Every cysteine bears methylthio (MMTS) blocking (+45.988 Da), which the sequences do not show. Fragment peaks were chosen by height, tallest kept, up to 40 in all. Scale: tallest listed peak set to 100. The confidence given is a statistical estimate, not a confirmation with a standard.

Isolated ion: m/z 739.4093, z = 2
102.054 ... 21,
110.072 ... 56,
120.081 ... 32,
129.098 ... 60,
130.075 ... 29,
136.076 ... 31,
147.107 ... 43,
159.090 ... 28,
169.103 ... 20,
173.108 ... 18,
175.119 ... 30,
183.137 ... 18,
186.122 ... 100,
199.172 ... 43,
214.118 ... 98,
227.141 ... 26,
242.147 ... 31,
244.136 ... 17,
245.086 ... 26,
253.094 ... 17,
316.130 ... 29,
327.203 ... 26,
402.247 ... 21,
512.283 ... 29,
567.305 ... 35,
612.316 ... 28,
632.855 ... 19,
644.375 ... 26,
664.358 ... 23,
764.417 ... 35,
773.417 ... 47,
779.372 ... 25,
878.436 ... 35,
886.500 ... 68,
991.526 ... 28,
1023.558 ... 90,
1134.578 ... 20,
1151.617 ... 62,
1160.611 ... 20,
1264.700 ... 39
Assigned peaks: 175.12 y1 +R; 402.25 y3 +LN; 644.38 y5 +LE; 773.42 y6 +E; 886.50 y7 +L; 1023.56 y8 +H; 512.28 y8²⁺; 1151.62 y9 +Q; 1264.70 y10 +I; 632.86 y10²⁺; 214.12 b2 +NV; 327.20 b3 +I; 567.31 y9-H2O²⁺; 186.12 a2; 102.05 imm. E; 110.07 imm. H
First choice: NVIQHLELELNR
Confidence in the match: 0.99
Formula: C64H108N20O20
Theoretical neutral mass: 1476.8049 Da
Intensity explained: 53%
Bonds covered: 8 of 11
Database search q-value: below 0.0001
Residues the ladder does not order: N1-V2, L8-E9, L10-N11

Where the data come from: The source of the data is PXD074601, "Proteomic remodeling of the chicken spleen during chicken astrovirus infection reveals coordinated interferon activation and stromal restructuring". Organism: Gallus gallus. Sample details: strain: specific-pathogen-free White Leghorn; material: spleen; time: 4 days post-infection. The enzyme used for digestion was trypsin. Measurements were performed with Q Exactive as the instrument.